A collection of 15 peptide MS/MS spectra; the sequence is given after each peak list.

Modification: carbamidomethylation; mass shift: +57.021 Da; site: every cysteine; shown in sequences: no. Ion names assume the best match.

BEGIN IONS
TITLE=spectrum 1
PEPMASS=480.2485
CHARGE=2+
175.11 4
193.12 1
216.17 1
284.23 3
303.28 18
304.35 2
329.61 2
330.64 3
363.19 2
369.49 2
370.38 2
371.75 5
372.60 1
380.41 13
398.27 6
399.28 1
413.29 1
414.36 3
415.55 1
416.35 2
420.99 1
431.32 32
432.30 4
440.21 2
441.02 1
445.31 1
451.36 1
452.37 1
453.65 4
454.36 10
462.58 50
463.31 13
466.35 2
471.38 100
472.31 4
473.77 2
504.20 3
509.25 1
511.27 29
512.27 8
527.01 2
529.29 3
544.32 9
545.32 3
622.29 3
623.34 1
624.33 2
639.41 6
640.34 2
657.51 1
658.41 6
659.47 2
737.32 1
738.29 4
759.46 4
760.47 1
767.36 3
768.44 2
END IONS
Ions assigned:
precursor-H2O²⁺	471.38
y3	431.32
b5-H2O	511.27
y2	303.28
y6²⁺	380.41
y4	544.32
y5	658.41
b6-H2O	639.41
b4-H2O	398.27
y3 M+1	432.30
y6	759.46
y1	175.11
b3-H2O	284.23
b7-H2O	767.36
y4 M+1	545.32
b5	529.29
y5 M+1	659.47
y6 M+1	760.47
Leading candidate: EATNLQQR
Posterior probability: 99%
PTMs: none
Elemental formula: C38H66N14O15
Error: -0.8 ppm
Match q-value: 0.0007

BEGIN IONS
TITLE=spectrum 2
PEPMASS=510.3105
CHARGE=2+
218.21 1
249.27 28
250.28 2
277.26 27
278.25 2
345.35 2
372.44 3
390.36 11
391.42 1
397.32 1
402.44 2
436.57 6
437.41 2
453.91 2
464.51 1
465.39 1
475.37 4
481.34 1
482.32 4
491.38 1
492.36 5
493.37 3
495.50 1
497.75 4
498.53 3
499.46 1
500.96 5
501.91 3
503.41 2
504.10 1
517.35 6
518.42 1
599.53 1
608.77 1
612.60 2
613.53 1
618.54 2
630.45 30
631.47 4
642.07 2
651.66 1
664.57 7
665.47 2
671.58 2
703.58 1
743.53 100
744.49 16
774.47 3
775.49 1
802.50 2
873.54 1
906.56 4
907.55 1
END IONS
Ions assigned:
y7	743.53
y6	630.45
a2	249.27
b2	277.26
y7 M+1	744.49
b3	390.36
y5	517.35
y6 M+1	631.47
a4	475.37
y8	906.56
a7	774.47
y4	402.44
y5 M+1	518.42
y8 M+1	907.55
b3 M+1	391.42
Leading candidate: LYILDLAAK
Posterior probability: 99%
PTMs: none
Elemental formula: C49H82N10O13
Error: +0.2 ppm
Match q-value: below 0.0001

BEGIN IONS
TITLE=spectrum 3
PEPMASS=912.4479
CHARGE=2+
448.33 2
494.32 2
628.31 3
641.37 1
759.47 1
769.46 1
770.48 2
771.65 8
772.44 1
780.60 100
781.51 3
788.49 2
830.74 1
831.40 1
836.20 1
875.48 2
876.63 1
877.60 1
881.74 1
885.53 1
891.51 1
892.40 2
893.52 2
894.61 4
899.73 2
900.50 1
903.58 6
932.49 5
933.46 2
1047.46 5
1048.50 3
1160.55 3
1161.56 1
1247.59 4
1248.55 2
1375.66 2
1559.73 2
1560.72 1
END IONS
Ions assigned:
y14²⁺	780.60
precursor-H2O²⁺	903.58
y9	1047.46
y8	932.49
y11	1247.59
y9 M+1	1048.50
y10	1160.55
y11 M+1	1248.55
y8 M+1	933.46
b8	892.40
y4	494.32
y5	641.37
y10 M+1	1161.56
Leading candidate: YTPSQSLDGSFFSLFK
Posterior probability: 99%
PTMs: none
Elemental formula: C86H122N18O26
Error: +1.9 ppm
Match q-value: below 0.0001

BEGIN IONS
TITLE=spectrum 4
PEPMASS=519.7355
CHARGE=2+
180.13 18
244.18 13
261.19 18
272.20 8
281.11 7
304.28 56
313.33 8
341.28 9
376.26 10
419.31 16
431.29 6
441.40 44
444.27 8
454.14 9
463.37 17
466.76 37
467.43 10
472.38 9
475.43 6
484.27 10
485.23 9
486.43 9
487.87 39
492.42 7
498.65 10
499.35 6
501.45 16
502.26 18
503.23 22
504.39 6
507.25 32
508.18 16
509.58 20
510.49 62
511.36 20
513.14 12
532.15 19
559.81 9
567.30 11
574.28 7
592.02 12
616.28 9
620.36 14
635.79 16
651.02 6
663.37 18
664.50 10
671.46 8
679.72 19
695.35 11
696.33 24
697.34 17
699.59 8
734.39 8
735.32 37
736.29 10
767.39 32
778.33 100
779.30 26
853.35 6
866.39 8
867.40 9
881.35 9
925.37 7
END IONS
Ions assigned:
y6	778.33
precursor-H2O²⁺	510.49
y2	304.28
b6	735.32
b4	507.25
y6 M+1	779.30
y4	532.15
b2	261.19
y5	663.37
y7²⁺	463.37
y3	419.31
b5	620.36
b6 M+1	736.29
b3	376.26
y5 M+1	664.50
y7	925.37
Leading candidate: LM(+15.99)DMLDER
Posterior probability: 99%
PTMs: oxidation on M2
Elemental formula: C41H71N11O16S2
Error: +4.1 ppm
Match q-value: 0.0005

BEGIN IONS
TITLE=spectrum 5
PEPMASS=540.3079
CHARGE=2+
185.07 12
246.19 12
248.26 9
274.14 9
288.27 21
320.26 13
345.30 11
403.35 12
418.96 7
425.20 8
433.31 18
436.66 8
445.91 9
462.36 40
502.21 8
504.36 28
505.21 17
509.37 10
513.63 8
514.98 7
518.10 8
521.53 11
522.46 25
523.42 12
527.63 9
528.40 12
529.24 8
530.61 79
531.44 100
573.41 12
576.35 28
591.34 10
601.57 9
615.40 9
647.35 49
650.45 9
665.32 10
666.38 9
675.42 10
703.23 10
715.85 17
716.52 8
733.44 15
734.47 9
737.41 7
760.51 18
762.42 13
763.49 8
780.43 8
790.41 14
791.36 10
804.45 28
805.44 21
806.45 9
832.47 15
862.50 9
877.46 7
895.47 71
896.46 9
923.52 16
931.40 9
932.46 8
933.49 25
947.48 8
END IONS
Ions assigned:
precursor-H2O²⁺	531.44
y6	647.35
y8²⁺	462.36
b5	504.36
y5	576.35
b9	933.49
y7	760.51
b4	433.31
y8	923.52
b8	832.47
b3	320.26
b6-H2O	573.41
b6	591.34
y2	248.26
Leading candidate: GVYIASQLTK
Posterior probability: 99%
PTMs: none
Elemental formula: C49H82N12O15
Error: -0.9 ppm
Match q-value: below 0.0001

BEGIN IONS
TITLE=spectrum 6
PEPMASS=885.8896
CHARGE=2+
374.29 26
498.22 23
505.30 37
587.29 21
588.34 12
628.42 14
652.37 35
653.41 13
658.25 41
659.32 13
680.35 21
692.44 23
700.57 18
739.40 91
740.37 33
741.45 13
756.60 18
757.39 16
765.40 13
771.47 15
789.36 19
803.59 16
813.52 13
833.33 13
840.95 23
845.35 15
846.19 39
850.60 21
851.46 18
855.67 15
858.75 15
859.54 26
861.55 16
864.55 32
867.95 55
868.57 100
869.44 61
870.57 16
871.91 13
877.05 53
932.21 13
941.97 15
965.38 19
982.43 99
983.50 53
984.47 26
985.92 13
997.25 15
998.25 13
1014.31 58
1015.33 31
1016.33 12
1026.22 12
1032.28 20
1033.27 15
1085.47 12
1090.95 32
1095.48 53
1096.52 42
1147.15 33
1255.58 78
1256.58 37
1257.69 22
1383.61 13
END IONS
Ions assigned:
y7	868.57
y8	982.43
y6	739.40
y10	1255.58
y7 M+1	869.44
precursor-H2O²⁺	877.05
y9	1095.48
y8 M+1	983.50
y9 M+1	1096.52
b5-H2O	658.25
y4	505.30
y10 M+1	1256.58
y5	652.37
y6 M+1	740.37
y3	374.29
b4-H2O	498.22
y11²⁺	692.44
b8	1032.28
b6	789.36
b8 M+1	1033.27
y10²⁺	628.42
b5-H2O M+1	659.32
y5 M+1	653.41
y11	1383.61
Leading candidate: EEEQCLNESFMNLK
Posterior probability: 99%
PTMs: only the fixed ones
Elemental formula: C73H115N19O28S2
Error: +2.6 ppm
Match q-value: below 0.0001

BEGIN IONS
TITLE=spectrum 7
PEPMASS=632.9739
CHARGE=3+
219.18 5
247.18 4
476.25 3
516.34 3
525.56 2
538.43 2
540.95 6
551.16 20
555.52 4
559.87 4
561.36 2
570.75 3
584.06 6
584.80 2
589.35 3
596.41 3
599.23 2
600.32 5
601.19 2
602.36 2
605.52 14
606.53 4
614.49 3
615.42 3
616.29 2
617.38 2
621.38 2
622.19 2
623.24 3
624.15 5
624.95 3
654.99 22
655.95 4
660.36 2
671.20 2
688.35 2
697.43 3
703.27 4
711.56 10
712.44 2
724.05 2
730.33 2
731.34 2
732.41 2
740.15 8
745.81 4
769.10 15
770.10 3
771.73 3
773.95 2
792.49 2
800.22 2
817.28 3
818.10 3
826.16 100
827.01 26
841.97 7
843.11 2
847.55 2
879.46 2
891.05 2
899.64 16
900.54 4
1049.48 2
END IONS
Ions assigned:
y14²⁺	826.16
y11²⁺	654.99
y14³⁺	551.16
y15²⁺	899.64
y13²⁺	769.10
y10²⁺	605.52
y12²⁺	711.56
y9²⁺	540.95
a2	219.18
b2	247.18
b5	589.35
b4	476.25
Leading candidate: VFNDLVEGYQANDEKR
Posterior probability: 99%
PTMs: none
Elemental formula: C82H125N23O29
Error: -0.8 ppm
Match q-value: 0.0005
From protein: RAP domain-containing protein (A0A8W8NFA8)

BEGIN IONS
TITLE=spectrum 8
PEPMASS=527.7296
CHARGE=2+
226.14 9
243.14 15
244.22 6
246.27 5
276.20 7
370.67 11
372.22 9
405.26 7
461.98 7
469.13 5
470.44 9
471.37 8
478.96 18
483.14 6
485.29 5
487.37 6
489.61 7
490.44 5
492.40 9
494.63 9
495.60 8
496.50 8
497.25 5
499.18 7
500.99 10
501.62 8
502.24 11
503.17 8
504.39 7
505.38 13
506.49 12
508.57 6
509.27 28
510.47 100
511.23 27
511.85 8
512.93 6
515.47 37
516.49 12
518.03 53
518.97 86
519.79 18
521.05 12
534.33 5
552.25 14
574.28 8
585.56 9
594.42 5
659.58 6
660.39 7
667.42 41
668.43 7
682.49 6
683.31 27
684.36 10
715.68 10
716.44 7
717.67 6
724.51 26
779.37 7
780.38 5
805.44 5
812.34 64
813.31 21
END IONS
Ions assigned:
precursor-H2O²⁺	518.97
y6	812.34
y5	683.31
y6 M+1	813.31
b2	243.14
y4	552.25
y5 M+1	684.36
b2-NH3	226.14
b3	372.22
b6	779.37
y2	276.20
y3	405.26
y4-H2O	534.33
b4-H2O	485.29
Leading candidate: NQEMFEEK
Posterior probability: 99%
PTMs: none
Elemental formula: C44H67N11O17S
Error: +0.9 ppm
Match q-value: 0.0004

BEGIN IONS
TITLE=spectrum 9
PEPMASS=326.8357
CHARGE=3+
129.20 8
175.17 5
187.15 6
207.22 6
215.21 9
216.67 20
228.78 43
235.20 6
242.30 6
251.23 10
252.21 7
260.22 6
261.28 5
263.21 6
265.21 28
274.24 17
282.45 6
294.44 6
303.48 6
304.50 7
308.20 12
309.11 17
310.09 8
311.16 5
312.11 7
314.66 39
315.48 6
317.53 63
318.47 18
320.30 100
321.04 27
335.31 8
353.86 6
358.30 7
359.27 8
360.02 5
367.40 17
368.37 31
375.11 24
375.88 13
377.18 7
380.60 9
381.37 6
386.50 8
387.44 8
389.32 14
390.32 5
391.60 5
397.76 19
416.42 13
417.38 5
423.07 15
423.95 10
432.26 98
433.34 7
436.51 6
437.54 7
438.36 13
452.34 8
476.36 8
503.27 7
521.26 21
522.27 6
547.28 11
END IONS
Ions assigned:
y4 or y8²⁺	432.26
y3	317.53
y7²⁺	368.37
precursor-H2O³⁺	321.04
b3	375.11
y4²⁺	216.67
b5²⁺	274.24
b7²⁺	367.40
b5	547.28
y1-H2O	129.20
b4	476.36
y5	503.27
Leading candidate: DKMTADAVK
Posterior probability: 99%
PTMs: none
Elemental formula: C40H71N11O15S
Error: +0.1 ppm
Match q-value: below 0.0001

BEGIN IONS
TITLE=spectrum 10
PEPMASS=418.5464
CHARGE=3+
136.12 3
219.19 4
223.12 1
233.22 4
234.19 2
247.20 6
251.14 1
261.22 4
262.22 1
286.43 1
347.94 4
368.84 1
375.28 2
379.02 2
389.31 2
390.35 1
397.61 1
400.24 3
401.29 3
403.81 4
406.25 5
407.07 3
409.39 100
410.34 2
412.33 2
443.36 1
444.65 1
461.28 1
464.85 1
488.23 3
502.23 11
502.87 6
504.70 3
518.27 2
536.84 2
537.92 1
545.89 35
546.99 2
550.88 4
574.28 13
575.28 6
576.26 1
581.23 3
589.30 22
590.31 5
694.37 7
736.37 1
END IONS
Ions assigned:
y9²⁺	545.89
b5-H2O	589.30
y8²⁺	502.23
y4	518.27
Leading candidate: YSDKLEELEK
Posterior probability: 99%
PTMs: none
Elemental formula: C55H88N12O21
Error: -1.1 ppm
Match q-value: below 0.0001

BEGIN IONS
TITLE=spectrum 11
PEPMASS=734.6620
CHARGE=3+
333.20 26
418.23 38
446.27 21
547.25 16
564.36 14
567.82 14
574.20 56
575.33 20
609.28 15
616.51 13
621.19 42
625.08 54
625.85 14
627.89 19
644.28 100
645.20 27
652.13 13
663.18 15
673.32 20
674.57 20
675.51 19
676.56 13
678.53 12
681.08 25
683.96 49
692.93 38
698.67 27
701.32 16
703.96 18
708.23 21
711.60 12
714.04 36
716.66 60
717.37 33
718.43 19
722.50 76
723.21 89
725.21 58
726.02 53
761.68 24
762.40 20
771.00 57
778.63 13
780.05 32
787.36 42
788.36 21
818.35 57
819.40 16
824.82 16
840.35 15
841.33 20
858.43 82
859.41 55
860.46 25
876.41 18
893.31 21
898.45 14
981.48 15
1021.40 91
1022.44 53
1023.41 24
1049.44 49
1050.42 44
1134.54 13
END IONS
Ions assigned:
y5	644.28
y7	818.35
b13²⁺	692.93
b15²⁺	780.05
y5 M+1	645.20
y15²⁺	841.33
y11²⁺	627.89
y7 M+1	819.40
y4	547.25
b6	609.28
Leading candidate: LGTSYSHSDYGSESSPLMQR
Posterior probability: 90%
PTMs: none
Elemental formula: C92H140N26O35S
Error: -2.4 ppm
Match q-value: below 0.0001

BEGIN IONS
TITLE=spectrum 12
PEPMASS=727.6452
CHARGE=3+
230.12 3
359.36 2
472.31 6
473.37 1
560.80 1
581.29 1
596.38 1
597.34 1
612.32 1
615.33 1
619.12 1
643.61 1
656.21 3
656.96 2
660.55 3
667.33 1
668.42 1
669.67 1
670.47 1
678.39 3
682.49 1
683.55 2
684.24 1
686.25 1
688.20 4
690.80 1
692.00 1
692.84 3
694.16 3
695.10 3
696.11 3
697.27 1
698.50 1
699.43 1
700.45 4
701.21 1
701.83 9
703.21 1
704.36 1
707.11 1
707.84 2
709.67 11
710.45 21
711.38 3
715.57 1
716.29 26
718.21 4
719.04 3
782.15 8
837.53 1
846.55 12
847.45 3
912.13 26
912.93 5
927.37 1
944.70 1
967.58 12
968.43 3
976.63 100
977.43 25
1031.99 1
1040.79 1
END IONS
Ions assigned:
y16²⁺	976.63
b6-NH3 or y12-NH3²⁺	716.29
y15²⁺	912.13
y14²⁺	846.55
y16-H2O²⁺	967.58
y13²⁺	782.15
b4-H2O	472.31
y11²⁺	660.55
b2	230.12
y17³⁺	694.16
b4-H2O M+1	473.37
Leading candidate: TQEMENEQANEEQKSEEK
Posterior probability: 90%
PTMs: none
Elemental formula: C85H137N25O40S
Error: -1.7 ppm
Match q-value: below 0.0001
From protein: Pyrroline-5-carboxylate reductase (CGI_10010949, K1Q0U0)

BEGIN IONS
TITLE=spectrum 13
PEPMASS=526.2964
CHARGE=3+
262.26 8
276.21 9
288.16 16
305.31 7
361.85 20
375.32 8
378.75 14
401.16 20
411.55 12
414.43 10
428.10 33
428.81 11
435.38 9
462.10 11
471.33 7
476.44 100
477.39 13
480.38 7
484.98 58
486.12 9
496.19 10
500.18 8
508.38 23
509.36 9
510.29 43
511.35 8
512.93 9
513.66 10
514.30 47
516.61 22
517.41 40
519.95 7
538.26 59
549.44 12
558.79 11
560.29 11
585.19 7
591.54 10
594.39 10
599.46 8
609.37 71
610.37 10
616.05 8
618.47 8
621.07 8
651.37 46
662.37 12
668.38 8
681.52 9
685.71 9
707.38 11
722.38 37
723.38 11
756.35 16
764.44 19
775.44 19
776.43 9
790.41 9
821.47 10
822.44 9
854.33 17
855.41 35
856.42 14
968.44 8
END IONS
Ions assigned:
y5	609.37
b8²⁺	484.98
y4	510.29
y6	722.38
b7	855.41
b7²⁺	428.10
y6²⁺	361.85
b6	756.35
b7 M+1	856.42
b6²⁺	378.75
y7²⁺	411.55
y6 M+1	723.38
y5 M+1	610.37
y7	821.47
y4 M+1	511.35
b8	968.44
b10²⁺	616.05
Leading candidate: IVHNYEVLVYSIK
Posterior probability: 90%
PTMs: none
Elemental formula: C75H117N17O20
Error: +0.8 ppm
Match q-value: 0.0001

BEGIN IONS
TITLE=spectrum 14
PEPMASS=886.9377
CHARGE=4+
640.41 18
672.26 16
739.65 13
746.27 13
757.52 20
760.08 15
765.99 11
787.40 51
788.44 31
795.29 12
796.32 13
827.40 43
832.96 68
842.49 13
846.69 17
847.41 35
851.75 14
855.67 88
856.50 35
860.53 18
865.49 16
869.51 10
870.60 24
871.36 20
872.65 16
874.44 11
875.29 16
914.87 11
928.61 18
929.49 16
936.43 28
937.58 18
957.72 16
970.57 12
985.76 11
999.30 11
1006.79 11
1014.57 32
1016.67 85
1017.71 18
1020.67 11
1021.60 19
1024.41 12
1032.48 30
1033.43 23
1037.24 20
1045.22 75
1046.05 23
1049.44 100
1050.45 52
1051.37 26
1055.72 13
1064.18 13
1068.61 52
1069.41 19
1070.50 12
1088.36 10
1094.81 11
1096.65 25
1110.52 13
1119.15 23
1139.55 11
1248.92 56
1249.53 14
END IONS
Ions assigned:
b9	1049.44
y16²⁺	855.67
y19²⁺	1016.67
y20²⁺	1045.22
y23²⁺	1248.92
b9 M+1	1050.45
b7-H2O	847.41
b8	936.43
b8 M+1	937.58
y6	640.41
b7	865.49
y9	970.57
Leading candidate: FIDNEFVAIPYFGPPQPGINDNEENSPSLPVK
Posterior probability: 90%
PTMs: none
Elemental formula: C163H238N38O51
Error: +0.5 ppm
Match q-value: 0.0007

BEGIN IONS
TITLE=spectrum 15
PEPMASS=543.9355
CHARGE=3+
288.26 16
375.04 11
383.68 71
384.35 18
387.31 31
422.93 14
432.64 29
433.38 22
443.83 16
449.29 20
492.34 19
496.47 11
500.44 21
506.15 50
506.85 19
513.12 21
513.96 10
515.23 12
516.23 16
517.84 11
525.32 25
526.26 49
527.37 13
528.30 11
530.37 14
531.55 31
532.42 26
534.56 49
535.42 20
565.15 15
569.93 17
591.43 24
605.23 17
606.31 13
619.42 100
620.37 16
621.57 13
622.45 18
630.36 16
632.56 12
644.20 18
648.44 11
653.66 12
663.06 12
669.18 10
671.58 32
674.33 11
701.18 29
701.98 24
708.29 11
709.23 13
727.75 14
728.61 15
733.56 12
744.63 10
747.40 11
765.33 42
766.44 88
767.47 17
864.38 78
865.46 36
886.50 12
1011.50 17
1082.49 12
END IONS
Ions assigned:
y6	619.42
y7	766.44
b8	864.38
b9²⁺	506.15
b7	765.33
y12²⁺	671.58
b11²⁺	591.43
y8²⁺	433.38
y4	449.29
y10²⁺	569.93
y7 M+1	767.47
b6	605.23
b9	1011.50
y6 M+1	620.37
y5-H2O	530.37
b10	1082.49
b14-H2O²⁺	733.56
b12²⁺	648.44
Leading candidate: TGEGFLCVFAVNSTK
Posterior probability: 99%
PTMs: only the fixed ones
Elemental formula: C72H112N18O23S
Error: -1.3 ppm
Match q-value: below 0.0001

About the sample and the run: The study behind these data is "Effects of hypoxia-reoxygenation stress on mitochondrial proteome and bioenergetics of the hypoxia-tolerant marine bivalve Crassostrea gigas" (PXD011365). The biological material was derived from Magallana gigas. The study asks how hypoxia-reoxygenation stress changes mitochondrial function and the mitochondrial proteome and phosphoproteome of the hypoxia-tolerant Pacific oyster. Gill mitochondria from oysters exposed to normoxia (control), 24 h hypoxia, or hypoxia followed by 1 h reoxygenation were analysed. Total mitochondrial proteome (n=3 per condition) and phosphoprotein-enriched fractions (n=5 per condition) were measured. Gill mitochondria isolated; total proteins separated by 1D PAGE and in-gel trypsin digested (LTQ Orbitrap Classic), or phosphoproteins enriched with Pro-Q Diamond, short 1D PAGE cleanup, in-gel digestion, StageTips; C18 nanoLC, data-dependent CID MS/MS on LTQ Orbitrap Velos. Digestion of the proteins employed trypsin. Fragments were measured at unit resolution, so match them within 0.5 m/z.